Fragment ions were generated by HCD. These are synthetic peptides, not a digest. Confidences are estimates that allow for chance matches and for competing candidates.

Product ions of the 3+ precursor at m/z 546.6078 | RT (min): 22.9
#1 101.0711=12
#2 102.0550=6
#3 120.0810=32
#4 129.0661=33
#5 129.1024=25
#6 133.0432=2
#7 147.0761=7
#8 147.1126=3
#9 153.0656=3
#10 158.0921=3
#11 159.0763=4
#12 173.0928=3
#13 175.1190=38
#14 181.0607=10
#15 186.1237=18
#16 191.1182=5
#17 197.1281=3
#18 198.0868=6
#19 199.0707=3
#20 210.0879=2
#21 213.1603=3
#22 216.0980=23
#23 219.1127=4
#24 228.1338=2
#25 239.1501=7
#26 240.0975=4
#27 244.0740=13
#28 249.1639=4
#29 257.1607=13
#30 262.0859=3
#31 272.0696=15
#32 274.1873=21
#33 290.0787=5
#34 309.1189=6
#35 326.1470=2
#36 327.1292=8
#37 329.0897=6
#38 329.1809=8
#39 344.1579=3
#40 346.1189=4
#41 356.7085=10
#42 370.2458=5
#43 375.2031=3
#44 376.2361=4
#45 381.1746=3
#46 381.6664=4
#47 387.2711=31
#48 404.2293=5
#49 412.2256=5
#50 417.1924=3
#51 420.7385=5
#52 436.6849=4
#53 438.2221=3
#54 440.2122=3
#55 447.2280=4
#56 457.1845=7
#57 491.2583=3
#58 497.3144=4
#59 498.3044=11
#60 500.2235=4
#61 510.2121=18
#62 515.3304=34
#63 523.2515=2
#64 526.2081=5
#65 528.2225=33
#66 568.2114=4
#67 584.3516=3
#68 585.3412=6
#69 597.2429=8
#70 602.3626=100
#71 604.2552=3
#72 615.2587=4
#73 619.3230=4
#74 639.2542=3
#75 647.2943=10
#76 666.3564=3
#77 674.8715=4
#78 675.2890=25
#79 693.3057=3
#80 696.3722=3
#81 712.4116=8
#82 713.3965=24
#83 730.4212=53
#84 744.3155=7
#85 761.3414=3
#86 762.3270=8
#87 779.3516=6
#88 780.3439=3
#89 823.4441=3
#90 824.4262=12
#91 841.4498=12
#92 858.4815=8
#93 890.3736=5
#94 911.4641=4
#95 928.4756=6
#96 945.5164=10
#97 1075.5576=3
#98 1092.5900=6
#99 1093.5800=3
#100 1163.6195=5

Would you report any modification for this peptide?
Yes, record carbamidomethylation on C2.

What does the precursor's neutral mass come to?
Evaluating 3 × (m/z − 1.00728) gives 1636.802 Da.

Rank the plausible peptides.
  EC[Carbamidomethyl]GKAFSQQSQLVR (0.99)

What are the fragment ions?
101.0711  imm. Q
102.0550  a1
120.0810  imm. F
133.0432  imm. C(cam)
158.0921  y1-NH3
175.1190  y1
186.1237  internal-GK
191.1182  internal-AF-CO
198.0868  internal-SQ-H2O
213.1603  internal-LV
216.0980  internal-SQ
219.1127  internal-AF
257.1607  y2-NH3
262.0859  a2
272.0696  b2-H2O
274.1873  y2
290.0787  b2
326.1470  internal-SQQ-H2O
329.0897  b3-H2O
329.1809  internal-SQL
344.1579  internal-SQQ
356.7085  y6-H2O^2
370.2458  y3-NH3
381.6664  b7-H2O^2
387.2711  y3
404.2293  internal-GKAF
417.1924  internal-C[Carbamidomethyl]GKA
420.7385  y7-H2O^2
457.1845  b4-H2O
498.3044  y4-NH3
510.2121  b9-NH3^2
515.3304  y4
528.2225  b5-H2O
584.3516  y5-H2O
585.3412  y5-NH3
602.3626  y5
666.3564  y12-NH3^2
674.8715  y12^2
675.2890  b6-H2O
693.3057  b6
712.4116  y6-H2O
713.3965  y6-NH3
730.4212  y6
762.3270  b7-H2O
841.4498  y7-NH3
858.4815  y7
945.5164  y8
1075.5576  y9-NH3
1092.5900  y9
1163.6195  y10

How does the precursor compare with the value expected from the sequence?
The calculated value is m/z 546.6070, and the resulting error is +1.5 ppm.

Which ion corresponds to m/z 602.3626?
The ion observed at m/z 602.3626 is y5. It represents the last 5 residues (SQLVR), charge 1+.

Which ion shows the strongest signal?
The identity of the m/z 602.3626 peak is y5: the last 5 residues (SQLVR), charge 1+.